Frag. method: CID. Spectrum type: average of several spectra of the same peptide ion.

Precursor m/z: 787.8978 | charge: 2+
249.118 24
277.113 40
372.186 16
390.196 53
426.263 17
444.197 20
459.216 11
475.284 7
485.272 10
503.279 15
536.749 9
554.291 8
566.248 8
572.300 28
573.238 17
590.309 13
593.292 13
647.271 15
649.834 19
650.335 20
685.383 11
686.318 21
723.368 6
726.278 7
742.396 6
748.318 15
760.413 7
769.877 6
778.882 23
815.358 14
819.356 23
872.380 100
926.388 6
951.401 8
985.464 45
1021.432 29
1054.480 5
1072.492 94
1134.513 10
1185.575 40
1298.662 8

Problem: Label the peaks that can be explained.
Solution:
- y3 +HC[+57.0215]K, 444.197
- y4 +E, 573.238
- y5 +L, 686.318
- y6 +E, 815.358
- y7 +G, 872.380
- y8 +L, 985.464
- y9 +S, 1072.492
- y9++, 536.749
- y10 +L, 1185.575
- y10++, 593.292
- y11 +L, 1298.662
- y11++, 649.834
- y12++ +F, 723.368
- b2 +EF, 277.113
- b3 +L, 390.196
- b4 +L, 503.279
- b5 +S, 590.309
- b7 +LG, 760.413
- y9-H2O, 1054.480
- b3-H2O, 372.186
- b4-H2O, 485.272
- b5-H2O, 572.300
- b6-H2O, 685.383
- b7-H2O, 742.396
- a2, 249.118
- a4, 475.284
- precursor-H2O++, 778.882
- y11++ iso1, 650.335

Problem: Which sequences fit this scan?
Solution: EFLLSLGELEHC[+57.0215]K, almost certain, 99%

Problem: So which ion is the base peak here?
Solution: The signal at m/z 872.380 is annotated y7: the last 7 residues (GELEHCK), charge 1+.

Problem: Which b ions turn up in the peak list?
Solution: b2, b3, b4, b5 and b7.